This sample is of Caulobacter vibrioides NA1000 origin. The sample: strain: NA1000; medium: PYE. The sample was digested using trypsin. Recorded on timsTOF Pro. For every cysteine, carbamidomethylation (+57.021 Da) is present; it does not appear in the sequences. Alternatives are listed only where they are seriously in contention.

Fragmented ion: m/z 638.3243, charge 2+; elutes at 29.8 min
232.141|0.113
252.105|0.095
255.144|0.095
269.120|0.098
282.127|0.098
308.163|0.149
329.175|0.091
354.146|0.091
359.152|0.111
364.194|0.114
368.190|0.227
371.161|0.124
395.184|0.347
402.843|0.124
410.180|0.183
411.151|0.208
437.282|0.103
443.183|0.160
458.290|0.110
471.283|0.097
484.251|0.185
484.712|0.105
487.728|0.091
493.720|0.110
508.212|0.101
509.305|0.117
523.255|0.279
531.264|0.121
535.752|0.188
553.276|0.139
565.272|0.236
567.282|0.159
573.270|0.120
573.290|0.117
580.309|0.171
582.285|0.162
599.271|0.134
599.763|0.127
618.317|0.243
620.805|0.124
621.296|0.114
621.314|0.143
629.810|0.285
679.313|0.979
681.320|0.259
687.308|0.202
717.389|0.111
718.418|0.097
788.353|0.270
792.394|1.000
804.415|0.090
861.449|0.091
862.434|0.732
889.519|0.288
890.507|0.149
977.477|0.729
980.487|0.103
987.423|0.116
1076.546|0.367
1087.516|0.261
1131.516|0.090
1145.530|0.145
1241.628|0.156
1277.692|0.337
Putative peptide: LGQNALNDAFGR
Assignment confidence: confident, 99%
Modifications: none | Theoretical neutral mass: 1274.6367 Da | Precursor error: -2.1 ppm | Bonds covered: 6 of 11 | Protein match: 2-isopropylmalate synthase (leuA, B8H607) | Protein positions: 358-369 | Protein's organism: Caulobacter vibrioides | Order taken from the database: L1-G2, N4-A5, D8-F10, G11-R12
Assigned peaks:
mz,ion
232.141,y2
484.251,b5
553.276,y10++
565.272,y5
573.270,y11-NH3++
580.309,b6-NH3
629.810,p-NH3++
679.313,y6
792.394,y7
977.477,y9
1087.516,y10-H2O
1145.530,y11-NH3